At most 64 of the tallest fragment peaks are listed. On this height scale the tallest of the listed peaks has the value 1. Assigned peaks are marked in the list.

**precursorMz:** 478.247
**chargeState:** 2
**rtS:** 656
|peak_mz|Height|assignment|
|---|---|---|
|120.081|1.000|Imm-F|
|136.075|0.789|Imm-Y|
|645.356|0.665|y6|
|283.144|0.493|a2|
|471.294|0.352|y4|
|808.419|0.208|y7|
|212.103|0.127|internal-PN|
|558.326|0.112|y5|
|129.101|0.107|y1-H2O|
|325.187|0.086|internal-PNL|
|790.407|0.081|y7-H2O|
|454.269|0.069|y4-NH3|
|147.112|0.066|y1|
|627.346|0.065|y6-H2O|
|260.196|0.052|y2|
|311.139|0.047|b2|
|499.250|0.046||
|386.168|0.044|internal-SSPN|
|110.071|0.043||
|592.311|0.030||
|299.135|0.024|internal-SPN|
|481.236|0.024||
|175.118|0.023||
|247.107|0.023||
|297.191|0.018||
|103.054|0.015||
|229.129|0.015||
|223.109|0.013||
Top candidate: FYSSPNLK (prob. 99%)
Modified residues: none
Molecular formula: C45H66N10O13
Explained intensity: 95%
Bonds covered: 6 of 7
Termini: one end was not made by the enzyme

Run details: Protein cleavage by trypsin.